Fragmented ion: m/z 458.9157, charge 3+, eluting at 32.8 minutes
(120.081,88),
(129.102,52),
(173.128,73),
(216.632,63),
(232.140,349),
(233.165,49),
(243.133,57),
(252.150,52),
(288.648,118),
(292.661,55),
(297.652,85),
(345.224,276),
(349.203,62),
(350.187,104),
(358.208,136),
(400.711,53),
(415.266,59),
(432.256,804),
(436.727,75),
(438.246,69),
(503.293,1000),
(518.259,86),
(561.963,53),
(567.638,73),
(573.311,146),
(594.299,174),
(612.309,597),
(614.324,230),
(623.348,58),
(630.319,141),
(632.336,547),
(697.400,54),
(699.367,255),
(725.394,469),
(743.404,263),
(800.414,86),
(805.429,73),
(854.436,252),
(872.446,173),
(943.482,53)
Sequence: EGLRSSLEASLGR (almost certain, 99%)
Mods: none
Elemental formula: C56H99N19O21
Calculated mass: 1373.7263 Da
Intensity explained: 74%
Backbone bonds with an ion: 7 of 12
Precursor neutral mass: 1373.725 Da
Stretches of unproven order: G2-S6, G12-R13
Peak annotations: y4++ = 216.632 | y2 = 232.140 | int LE = 243.133 | y5++ = 252.150 | y3 = 345.224 | y4 = 432.256 | b8++ = 436.727 | b4-H2O = 438.246 | y5 = 503.293 | b6-H2O = 612.309 | y6-H2O = 614.324 | y12++ = 623.348 | b6 = 630.319 | y6 = 632.336 | b7-H2O = 725.394 | b7 = 743.404 | b8-H2O = 854.436 | b8 = 872.446 | b9 = 943.482

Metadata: Conditions of this sample: run type: standard. These are HCD spectra. No biological sample was used; the peptides were synthesised.